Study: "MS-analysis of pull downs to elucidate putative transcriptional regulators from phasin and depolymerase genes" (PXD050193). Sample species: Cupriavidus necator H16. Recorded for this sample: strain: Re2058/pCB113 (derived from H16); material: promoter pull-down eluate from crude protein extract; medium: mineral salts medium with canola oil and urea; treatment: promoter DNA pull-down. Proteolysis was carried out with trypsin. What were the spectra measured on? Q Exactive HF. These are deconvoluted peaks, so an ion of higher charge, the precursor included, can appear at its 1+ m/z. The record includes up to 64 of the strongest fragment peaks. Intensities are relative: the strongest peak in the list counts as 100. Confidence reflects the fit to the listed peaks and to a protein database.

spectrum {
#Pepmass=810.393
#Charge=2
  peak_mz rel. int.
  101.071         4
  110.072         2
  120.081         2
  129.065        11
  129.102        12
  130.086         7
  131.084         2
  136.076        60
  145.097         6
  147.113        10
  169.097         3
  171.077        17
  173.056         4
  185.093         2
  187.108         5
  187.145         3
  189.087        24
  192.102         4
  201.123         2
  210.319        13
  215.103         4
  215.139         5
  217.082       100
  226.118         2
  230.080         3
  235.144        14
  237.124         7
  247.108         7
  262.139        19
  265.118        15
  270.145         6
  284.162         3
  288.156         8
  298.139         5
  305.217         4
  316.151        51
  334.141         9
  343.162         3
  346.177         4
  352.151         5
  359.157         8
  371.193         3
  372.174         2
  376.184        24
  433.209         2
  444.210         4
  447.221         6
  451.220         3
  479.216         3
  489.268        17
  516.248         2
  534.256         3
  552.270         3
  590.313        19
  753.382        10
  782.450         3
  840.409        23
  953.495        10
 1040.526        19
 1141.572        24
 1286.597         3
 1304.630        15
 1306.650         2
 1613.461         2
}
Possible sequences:
1. TDVYTSLSYTLNDK: firm, 99%
Calculated mass: 1618.7726 Da; Matched intensity: 80%; Cleavages seen: 12 of 13; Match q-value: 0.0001; Precursor neutral mass: 1618.771 Da; Stretches of unproven order: T1-D2
Identified fragments: {"b2": 217.08, "immonium Y": 136.08, "b3": 316.15, "a2": 189.09, "y3": 376.18, "y10": 1141.57, "y7": 840.41, "y2": 262.14, "y9": 1040.53, "y5": 590.31, "y4": 489.27, "int YT": 265.12, "y11": 1304.63, "y1-H2O": 129.10, "y1": 147.11, "y8": 953.50, "y6": 753.38, "int YTS-H2O": 334.14, "y3-NH3": 359.16, "a3": 288.16, "y1-NH3": 130.09, "int YT-H2O": 247.11, "int YT-CO": 237.12, "int YTS": 352.15, "int TL": 215.14, "int DV-CO": 187.11, "b3-H2O": 298.14, "int TLND": 444.21, "int DV": 215.10, "b4": 479.22, "int TL-CO": 187.15, "int LND": 343.16, "a4": 451.22, "int SL": 201.12}